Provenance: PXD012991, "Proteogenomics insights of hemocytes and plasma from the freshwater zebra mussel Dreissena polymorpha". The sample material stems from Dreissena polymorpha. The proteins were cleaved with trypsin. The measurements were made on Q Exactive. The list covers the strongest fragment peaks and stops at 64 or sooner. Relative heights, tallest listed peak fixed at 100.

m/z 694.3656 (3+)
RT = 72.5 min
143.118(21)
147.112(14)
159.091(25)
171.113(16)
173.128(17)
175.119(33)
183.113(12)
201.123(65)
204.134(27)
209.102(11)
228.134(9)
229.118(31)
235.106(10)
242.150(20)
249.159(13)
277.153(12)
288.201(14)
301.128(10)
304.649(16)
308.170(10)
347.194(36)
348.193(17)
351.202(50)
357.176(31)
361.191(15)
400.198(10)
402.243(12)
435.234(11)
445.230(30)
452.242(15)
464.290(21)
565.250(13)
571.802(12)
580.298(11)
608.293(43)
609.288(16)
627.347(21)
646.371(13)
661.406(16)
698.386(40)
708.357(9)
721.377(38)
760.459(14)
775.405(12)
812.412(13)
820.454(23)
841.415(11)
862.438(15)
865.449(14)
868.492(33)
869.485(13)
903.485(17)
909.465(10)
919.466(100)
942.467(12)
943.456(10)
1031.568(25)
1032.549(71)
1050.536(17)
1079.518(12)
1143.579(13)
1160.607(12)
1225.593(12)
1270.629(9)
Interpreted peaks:
mz,ion
147.11,y1 +K
204.13,y2 +G
351.20,y3 +F
464.29,y4 +L
627.35,y5 +Y
698.39,y6 +A
868.49,y8 +GI
1031.57,y9 +Y
1160.61,y10 +E
209.10,b2 +AH
308.17,b3 +V
445.23,b4 +H
608.29,b5 +Y
304.65,b5++
721.38,b6 +I
361.19,b6++
820.45,b7 +V
1050.54,b9 +TE
1270.63,b11 +YG
1143.58,y10-NH3
571.80,y10-H2O++
903.49,b8-H2O
452.24,b8-H2O++
580.30,a5
242.15,int(GIA)
348.19,int(IAY)
400.20,int(VHY)
First choice: AHVHYIVTEYGIAYLFGK - 0.99
Elemental formula: C101H145N23O25
Explained intensity: 43%
Bond coverage: 16 of 17
From protein: Acetyl-CoA hydrolase (DPMN_118906, A0A9D4JRH9)
Position in protein: 418-435